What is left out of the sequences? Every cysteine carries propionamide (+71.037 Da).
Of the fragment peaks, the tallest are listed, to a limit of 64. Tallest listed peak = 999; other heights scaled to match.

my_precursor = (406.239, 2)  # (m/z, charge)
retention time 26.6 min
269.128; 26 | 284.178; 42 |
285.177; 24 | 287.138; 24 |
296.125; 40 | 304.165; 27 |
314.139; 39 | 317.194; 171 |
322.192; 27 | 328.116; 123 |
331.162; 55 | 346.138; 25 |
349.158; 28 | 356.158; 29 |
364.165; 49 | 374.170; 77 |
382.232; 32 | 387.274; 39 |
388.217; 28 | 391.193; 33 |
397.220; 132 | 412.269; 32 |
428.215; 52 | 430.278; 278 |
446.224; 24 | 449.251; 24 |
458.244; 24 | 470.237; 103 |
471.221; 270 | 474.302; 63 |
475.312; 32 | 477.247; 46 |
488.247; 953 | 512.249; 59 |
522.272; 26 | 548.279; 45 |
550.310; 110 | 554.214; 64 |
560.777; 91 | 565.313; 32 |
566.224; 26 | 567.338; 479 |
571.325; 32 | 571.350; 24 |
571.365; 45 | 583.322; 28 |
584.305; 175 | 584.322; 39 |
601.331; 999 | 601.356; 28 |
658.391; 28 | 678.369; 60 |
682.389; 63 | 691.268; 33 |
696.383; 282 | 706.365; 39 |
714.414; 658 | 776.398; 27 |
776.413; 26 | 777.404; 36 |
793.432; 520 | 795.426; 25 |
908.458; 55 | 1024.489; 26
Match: PILPSER 99%
Mods: none
Formula: C36H62N10O11
Calculated monoisotopic mass: 810.4600 Da
Bond coverage: 5 of 6
Source protein: Alpha-aminoadipic semialdehyde dehydrogenase (ALDH7A1, P49419)
Position in protein: 167-173
Observed mass: 810.463 Da
Specificity: one end was not made by the enzyme
Assignments: 287.138 -> y2-NH3 | 304.165 -> y2 | 374.170 -> y3-NH3 | 391.193 -> y3 | 470.237 -> y4-H2O | 471.221 -> y4-NH3 | 488.247 -> y4 | 583.322 -> y5-H2O | 584.305 -> y5-NH3 | 601.331 -> y5 | 714.414 -> y6

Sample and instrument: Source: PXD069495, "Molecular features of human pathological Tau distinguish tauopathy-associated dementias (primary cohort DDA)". Sample: Homo sapiens. Recorded for this sample: material: cerebral cortex; clinical group: Alzheimer disease; extract: sarkosyl-insoluble fraction. Proteolysis: trypsin. The mass spectrometer was timsTOF Pro.